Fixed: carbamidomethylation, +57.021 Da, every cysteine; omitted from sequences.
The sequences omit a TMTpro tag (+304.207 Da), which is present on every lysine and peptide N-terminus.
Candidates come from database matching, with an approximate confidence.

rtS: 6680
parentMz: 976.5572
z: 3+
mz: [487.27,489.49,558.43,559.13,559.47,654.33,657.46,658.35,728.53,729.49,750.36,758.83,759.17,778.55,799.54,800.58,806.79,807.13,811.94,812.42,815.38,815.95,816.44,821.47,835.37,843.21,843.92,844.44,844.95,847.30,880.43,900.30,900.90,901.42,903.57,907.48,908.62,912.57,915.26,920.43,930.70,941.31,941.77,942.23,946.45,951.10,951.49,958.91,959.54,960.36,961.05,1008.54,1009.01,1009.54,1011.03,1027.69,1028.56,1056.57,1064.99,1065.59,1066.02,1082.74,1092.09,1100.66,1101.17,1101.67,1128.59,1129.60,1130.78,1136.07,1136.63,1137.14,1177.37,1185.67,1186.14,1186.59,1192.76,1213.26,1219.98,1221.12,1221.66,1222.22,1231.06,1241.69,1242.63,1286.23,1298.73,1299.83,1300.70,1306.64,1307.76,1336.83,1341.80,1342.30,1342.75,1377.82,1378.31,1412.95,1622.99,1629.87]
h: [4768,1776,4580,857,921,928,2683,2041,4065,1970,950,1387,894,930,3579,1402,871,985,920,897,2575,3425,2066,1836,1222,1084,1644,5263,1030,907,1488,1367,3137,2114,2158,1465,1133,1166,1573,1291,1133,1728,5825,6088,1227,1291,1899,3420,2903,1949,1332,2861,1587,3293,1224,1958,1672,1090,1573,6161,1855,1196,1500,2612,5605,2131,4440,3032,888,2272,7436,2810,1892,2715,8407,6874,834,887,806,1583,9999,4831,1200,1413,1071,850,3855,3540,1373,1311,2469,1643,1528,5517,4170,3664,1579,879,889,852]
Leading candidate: AIW[+3.9949]VETPSNPLLGITDIAAVAQIAR, fairly high, 85%
Modifications: oxidation to kynurenine on W3
Chemical formula: C126[13C]7H220N32[15N]2O39
Calculated mass: 2926.6452 Da
Error: +1.5 ppm
Bonds covered: 16 of 24
Source protein: Cystathionine gamma-synthase (KY5_5095, A0A291QF77)
Precursor neutral mass: 2926.650 Da
Residues whose order the peaks leave open: A1-I2, W3-V4, T6-S8, P10-L12, Q22-I23, A24-R25
Interpreted peaks: 487.27 -> y4; 489.49 -> b2; 558.43 -> y5; 657.46 -> y6; 728.53 -> y7; 729.49 -> y7+i; 778.55 -> b4; 799.54 -> y8; 800.58 -> y8+i; 815.95 -> b12²⁺; 844.44 -> b13²⁺; 900.90 -> b14²⁺; 907.48 -> b5; 912.57 -> y9; 942.23 -> b15-H2O²⁺; 951.10 -> b15²⁺; 1008.54 -> b6 or b16²⁺; 1011.03 -> y20²⁺; 1027.69 -> y10; 1065.59 -> b17²⁺; 1100.66 -> b18²⁺; 1128.59 -> y11; 1129.60 -> y11+i; 1136.63 -> b19²⁺; 1186.14 -> b20²⁺; 1192.76 -> b8; 1221.66 -> b21²⁺; 1241.69 -> y12; 1242.63 -> y12+i; 1298.73 -> y13; 1299.83 -> y13+i; 1306.64 -> b9; 1341.80 -> b23²⁺; 1629.87 -> b12

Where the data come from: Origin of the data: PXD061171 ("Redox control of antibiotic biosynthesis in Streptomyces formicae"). Taxon: Streptomyces formicae. Recorded for this sample: material: whole-cell biomass; medium: SFM agar; time: 5 days growth. The protein sample was treated with trypsin for digestion. The instrument in this experiment was Orbitrap Eclipse; ions were fragmented by CID. Low-resolution MS/MS; allow 0.5 m/z on fragment masses.